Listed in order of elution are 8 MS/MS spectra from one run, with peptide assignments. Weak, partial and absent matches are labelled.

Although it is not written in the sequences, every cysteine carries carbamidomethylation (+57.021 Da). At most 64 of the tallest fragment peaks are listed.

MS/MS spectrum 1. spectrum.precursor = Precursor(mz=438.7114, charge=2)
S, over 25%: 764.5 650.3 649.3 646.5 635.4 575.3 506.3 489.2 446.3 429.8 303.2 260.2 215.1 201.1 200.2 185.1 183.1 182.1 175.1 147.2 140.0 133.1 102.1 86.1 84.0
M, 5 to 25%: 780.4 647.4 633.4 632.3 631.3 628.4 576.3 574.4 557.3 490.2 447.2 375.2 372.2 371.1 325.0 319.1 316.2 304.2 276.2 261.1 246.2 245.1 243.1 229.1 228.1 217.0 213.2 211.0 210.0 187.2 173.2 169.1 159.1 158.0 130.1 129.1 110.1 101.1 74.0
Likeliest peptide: QVCWGAR [0.90]
Chemical formula: C37H57N13O10S
Interpreted peaks: a1 at 101.1; imm W at 159.1; y1 at 175.1; a2 at 200.2; b2-H2O at 210.0; b2-NH3 at 211.0; b2 at 228.1; y4++ at 245.1; y2 at 246.2; y3 at 303.2; b3-NH3 at 371.1; parent-H2O++ at 429.8; y4 at 489.2; y4 isotope at 490.2; b4-NH3 at 557.3; b4 at 574.4; b5 at 631.3; y5 at 649.3; y5 isotope at 650.3

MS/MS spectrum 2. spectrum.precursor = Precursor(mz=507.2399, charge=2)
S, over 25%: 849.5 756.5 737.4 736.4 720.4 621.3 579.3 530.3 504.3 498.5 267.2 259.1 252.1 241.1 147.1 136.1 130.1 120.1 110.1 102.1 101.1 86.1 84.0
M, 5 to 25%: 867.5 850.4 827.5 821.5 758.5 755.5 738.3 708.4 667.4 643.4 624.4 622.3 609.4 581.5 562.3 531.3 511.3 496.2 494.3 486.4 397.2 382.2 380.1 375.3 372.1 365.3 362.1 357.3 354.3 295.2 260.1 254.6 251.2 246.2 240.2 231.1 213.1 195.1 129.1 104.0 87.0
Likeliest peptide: EEMIHNLQ [0.90]
Chemical formula: C42H68N12O15S
Interpreted peaks: imm L/I at 86.1; a1 at 102.1; imm M at 104.0; imm H at 110.1; y1-H2O at 129.1; y1 at 147.1; a2 at 231.1; b2-H2O at 241.1; b2 at 259.1; a3 at 362.1; b3-H2O at 372.1; y4-NH3 at 494.3; parent-H2O++ at 498.5; y4 at 511.3; y5 at 624.4; b6-H2O at 736.4; b6-H2O isotope at 737.4; y6 at 755.5; b7-H2O at 849.5; b7 at 867.5

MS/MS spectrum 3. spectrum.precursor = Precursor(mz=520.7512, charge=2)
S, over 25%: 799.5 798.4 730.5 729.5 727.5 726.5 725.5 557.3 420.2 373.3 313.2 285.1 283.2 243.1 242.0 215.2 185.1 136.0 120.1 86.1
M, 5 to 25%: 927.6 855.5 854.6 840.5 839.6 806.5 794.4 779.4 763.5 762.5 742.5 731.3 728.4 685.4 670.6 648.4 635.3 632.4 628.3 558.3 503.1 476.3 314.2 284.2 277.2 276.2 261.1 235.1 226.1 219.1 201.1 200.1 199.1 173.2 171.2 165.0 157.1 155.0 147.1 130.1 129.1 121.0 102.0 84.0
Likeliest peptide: LEYDFPEK [0.98]
Chemical formula: C49H69N9O16
Interpreted peaks: imm F at 120.1; y1-H2O at 129.1; imm Y at 136.0; y1 at 147.1; a2 at 215.2; y2 at 276.2; y3 at 373.3; y5 at 635.3; y6 at 798.4; y6 isotope at 799.5; y7 at 927.6

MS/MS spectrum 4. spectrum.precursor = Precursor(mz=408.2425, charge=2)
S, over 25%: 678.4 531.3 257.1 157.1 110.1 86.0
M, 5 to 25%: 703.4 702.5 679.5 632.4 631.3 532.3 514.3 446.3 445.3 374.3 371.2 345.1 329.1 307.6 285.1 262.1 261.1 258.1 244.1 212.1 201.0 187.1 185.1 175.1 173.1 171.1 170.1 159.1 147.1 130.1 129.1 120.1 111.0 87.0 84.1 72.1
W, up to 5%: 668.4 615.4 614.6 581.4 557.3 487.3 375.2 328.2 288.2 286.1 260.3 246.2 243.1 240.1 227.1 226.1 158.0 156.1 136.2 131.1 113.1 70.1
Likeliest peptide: IAWALNK [0.95]
Chemical formula: C39H62N10O9
Interpreted peaks: y1-H2O at 129.1; y1 at 147.1; a2 at 157.1; imm W at 159.1; b2 at 185.1; y2-NH3 at 244.1; y2 at 261.1; b3 at 371.2; y3 at 374.3; y3 isotope at 375.2; y4 at 445.3; y4 isotope at 446.3; y5 at 631.3; y5 isotope at 632.4; y6 at 702.5; y6 isotope at 703.4

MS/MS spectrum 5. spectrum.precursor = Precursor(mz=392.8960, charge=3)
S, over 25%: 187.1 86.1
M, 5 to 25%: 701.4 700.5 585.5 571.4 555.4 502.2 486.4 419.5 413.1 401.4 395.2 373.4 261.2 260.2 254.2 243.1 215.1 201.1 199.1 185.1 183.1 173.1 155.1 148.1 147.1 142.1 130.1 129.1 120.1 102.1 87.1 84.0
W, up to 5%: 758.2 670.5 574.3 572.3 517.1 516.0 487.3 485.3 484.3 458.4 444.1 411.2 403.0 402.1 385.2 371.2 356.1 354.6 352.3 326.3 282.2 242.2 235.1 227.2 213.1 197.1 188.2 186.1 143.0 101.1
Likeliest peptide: no reliable match

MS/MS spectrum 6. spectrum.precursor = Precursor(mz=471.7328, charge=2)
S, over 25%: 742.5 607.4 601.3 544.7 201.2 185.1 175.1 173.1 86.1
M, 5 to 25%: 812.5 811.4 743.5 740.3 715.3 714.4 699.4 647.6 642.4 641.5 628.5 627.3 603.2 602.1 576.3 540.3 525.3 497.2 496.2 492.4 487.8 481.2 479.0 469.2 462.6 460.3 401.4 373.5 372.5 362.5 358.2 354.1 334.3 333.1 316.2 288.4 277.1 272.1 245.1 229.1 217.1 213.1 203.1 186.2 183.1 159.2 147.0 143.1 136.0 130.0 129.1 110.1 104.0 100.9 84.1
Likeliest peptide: MAIMYWK [0.95]
Chemical formula: C45H67N9O9S2
Interpreted peaks: imm L/I at 86.1; y1-H2O at 129.1; y1-NH3 at 130.0; imm Y at 136.0; y1 at 147.0; imm W at 159.2; a2 at 175.1; b2-H2O at 185.1; b2 at 203.1; b3 at 316.2; y2 at 333.1; parent-H2O++ at 462.6; y3-NH3 at 479.0; y3 at 496.2; y4 at 627.3; y5 at 740.3; y6 at 811.4; y6 isotope at 812.5

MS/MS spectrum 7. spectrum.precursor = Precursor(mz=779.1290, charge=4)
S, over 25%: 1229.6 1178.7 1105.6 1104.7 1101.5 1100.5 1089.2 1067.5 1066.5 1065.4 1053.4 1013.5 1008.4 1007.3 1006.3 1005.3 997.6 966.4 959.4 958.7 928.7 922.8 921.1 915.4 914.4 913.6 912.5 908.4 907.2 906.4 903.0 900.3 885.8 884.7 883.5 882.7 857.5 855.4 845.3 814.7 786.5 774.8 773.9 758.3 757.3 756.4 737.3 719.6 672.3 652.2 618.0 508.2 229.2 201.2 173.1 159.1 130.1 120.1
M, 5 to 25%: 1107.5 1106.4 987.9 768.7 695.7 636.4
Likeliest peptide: unassigned

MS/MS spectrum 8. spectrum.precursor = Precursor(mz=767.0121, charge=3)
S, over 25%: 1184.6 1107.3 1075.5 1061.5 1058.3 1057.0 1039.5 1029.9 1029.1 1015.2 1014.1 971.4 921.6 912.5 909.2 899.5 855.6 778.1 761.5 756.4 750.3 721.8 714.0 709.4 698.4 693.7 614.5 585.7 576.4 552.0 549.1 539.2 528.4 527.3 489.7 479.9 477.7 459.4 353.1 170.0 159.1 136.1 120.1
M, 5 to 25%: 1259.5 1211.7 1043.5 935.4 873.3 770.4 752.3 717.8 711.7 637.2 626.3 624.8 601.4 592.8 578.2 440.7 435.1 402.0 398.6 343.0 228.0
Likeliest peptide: unassigned

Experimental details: Organism(s): Homo sapiens. Digested with trypsin. The measurements used Orbitrap Eclipse as the mass spectrometer and HCD for fragmentation. Expect fragment mass errors of up to 0.5 m/z.